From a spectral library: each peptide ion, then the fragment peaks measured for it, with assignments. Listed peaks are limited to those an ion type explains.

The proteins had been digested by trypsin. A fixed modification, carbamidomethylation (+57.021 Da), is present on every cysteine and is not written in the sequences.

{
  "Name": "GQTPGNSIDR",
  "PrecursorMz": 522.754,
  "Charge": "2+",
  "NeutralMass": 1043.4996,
  "mz": [175.122, 269.118, 287.131, 290.142, 403.224, 485.249, 490.258, 513.740, 661.330, 740.373, 758.377, 841.407, 859.428],
  "intensity": [2740, 3506, 7289, 1794, 1885, 2222, 3276, 1776, 8497, 1729, 10000, 7507, 4474],
  "annotation": ["y1", "b3-H2O", "b3", "y2", "y3", "y9-H2O^2", "y4", "parent-H2O^2", "y6", "y7-H2O", "y7", "y8-H2O", "y8"]
}
Confidence in the match: 99%

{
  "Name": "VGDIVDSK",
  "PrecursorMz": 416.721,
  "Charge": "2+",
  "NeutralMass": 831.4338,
  "mz": [86.097, 147.111, 157.095, 234.141, 272.119, 331.160, 349.169, 357.212, 385.212, 448.242, 561.325, 676.353, 733.375],
  "intensity": [2308, 2028, 2322, 10000, 7642, 1625, 4524, 1785, 2457, 2725, 3544, 3438, 8494],
  "annotation": ["imm. L/I", "y1", "b2", "y2", "b3", "y3-H2O", "y3", "a4", "b4", "y4", "y5", "y6", "y7"]
}
Confidence in the match: 99%

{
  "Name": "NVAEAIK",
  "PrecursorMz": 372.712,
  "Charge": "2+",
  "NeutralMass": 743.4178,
  "mz": [86.097, 87.057, 129.100, 130.084, 147.109, 186.120, 201.083, 214.114, 260.192, 272.119, 285.150, 331.230, 364.200, 385.203, 442.262, 460.275, 513.299, 531.310, 630.378],
  "intensity": [177, 135, 177, 135, 392, 3770, 380, 1669, 501, 1031, 140, 737, 402, 256, 499, 809, 195, 10000, 652],
  "annotation": ["imm. L/I", "a1", "y1-H2O", "y1-NH3", "y1", "a2", "internal-AE", "b2", "y2", "internal-AEA", "b3", "y3", "parent-NH3^2", "internal-AEAI", "y4-H2O", "y4", "y5-H2O", "y5", "y6"]
}
Confidence in the match: 99%

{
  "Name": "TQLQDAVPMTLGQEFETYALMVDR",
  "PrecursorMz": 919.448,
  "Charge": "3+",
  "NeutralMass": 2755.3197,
  "mz": [230.114, 286.141, 290.146, 299.173, 312.137, 315.131, 330.148, 343.197, 389.215, 400.219, 428.214, 520.253, 586.285, 633.337, 657.316, 704.375, 738.375, 739.375, 756.393, 867.433, 968.490, 1097.538, 1244.605, 1501.683, 1558.715, 2000.955],
  "intensity": [3989, 663, 1324, 837, 1962, 1182, 2258, 1295, 3442, 1254, 765, 6099, 928, 6274, 1643, 6670, 1833, 1870, 8047, 7192, 10000, 4702, 8530, 1169, 6909, 3887],
  "annotation": ["b2", "internal-DAV", "y2", "internal-LGQ", "internal-PMT-H2O", "internal-QDA", "internal-PMT", "b3", "y3", "internal-TLGQ", "internal-LQDA", "y4", "b5", "y5", "b6", "y6", "b7-H2O", "b7-NH3", "b7", "y7", "y8", "y9", "y10", "y12", "y13", "y17"]
}
Confidence in the match: 99%

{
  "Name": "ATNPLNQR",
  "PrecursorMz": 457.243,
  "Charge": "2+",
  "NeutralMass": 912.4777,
  "mz": [87.055, 155.079, 173.089, 212.100, 269.121, 287.132, 303.175, 400.188, 417.218, 530.305, 610.330, 627.357, 724.372, 741.398],
  "intensity": [437, 324, 444, 123, 871, 331, 282, 243, 1704, 1015, 240, 10000, 224, 4438],
  "annotation": ["imm. N", "b2-H2O", "b2", "internal-NP", "b3-H2O", "b3", "y2", "y3-NH3", "y3", "y4", "y5-NH3", "y5", "y6-NH3", "y6"]
}
Confidence in the match: 99%

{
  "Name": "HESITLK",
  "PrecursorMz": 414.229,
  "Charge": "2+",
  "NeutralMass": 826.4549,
  "mz": [86.096, 110.070, 130.084, 147.111, 239.109, 249.092, 260.190, 267.106, 336.125, 361.244, 405.232, 467.226, 550.253, 561.360, 568.265, 672.392, 681.347, 690.398, 827.456],
  "intensity": [1151, 754, 749, 897, 446, 483, 429, 1298, 233, 277, 429, 435, 967, 309, 760, 320, 402, 939, 10000],
  "annotation": ["imm. L/I", "imm. H", "y1-NH3", "y1", "a2", "b2-H2O", "y2", "b2", "b3-H2O", "y3", "parent-H2O^2", "b4", "b5-H2O", "y5", "b5", "y6-H2O", "b6", "y6", "parent"]
}
Confidence in the match: 90%